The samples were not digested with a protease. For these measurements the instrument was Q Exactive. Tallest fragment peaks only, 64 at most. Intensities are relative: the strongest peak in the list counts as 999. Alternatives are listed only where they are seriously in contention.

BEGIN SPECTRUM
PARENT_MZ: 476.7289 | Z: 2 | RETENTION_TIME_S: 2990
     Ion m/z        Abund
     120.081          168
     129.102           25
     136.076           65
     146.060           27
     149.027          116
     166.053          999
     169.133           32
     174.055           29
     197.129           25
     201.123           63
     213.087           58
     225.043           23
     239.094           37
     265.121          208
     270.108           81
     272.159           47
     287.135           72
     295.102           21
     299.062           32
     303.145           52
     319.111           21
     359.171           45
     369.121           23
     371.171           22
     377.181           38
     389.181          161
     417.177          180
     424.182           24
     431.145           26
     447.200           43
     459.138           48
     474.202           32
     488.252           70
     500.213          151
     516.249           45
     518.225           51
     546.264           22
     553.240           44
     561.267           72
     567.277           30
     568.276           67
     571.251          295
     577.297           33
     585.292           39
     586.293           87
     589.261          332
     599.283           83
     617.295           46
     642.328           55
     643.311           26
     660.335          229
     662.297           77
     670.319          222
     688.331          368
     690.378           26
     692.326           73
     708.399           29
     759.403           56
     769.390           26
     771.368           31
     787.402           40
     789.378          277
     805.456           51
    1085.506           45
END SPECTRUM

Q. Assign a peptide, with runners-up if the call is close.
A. VPDGFTAVM(ox), probability 99%

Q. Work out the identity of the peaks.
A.
m/z 166.05: y1
m/z 688.33: b7
m/z 589.26: int. PDGFTA
m/z 789.38: y8-CH4SO
m/z 660.34: a7
m/z 670.32: b7-H2O
m/z 265.12: y2
m/z 417.18: int. PDGF
m/z 120.08: imm(F)
m/z 599.28: b6-H2O
m/z 270.11: int. PDG
m/z 692.33: y7-CH4SO
m/z 488.25: a5
m/z 201.12: y2-CH4SO
m/z 759.40: a8
m/z 518.23: int. PDGFT
m/z 272.16: y3-CH4SO
m/z 617.30: b6
m/z 516.25: b5
m/z 787.40: b8
m/z 377.18: int. GFTA
m/z 577.30: y6-CH4SO
m/z 169.13: a2
m/z 769.39: b8-H2O
m/z 197.13: b2

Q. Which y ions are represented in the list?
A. y1 and y2.

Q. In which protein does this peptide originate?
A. Aminopeptidase B (RNPEP, Q9H4A4), residues 197 to 205.

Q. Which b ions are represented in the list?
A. b2, b5, b6, b7 and b8.